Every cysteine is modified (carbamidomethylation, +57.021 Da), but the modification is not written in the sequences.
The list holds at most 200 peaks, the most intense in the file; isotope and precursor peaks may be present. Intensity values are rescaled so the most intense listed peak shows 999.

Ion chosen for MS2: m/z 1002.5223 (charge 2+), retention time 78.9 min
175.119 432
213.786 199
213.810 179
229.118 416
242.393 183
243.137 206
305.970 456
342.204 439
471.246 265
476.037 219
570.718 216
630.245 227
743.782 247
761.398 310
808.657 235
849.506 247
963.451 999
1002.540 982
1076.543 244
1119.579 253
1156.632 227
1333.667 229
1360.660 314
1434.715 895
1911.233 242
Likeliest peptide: DLLEVTSGLISDDIINMR (0.99)
PTMs: none
Intensity explained: 48%
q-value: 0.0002
Taxon: Homo sapiens
Precursor neutral mass: 2003.030 Da
Annotation: [(175.119, "y1"), (229.118, "b2"), (342.204, "b3"), (471.246, "b4"), (761.398, "y6"), (963.451, "y8"), (1076.543, "y9"), (1333.667, "y12"), (1434.715, "y13")]

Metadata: Sample species: Homo sapiens. Conditions of this sample: run type: fraction series; material: kidney cortex biopsy, pooled; fraction: gel slice 07. The protein sample was treated with trypsin for digestion. These spectra were measured on Q Exactive HF.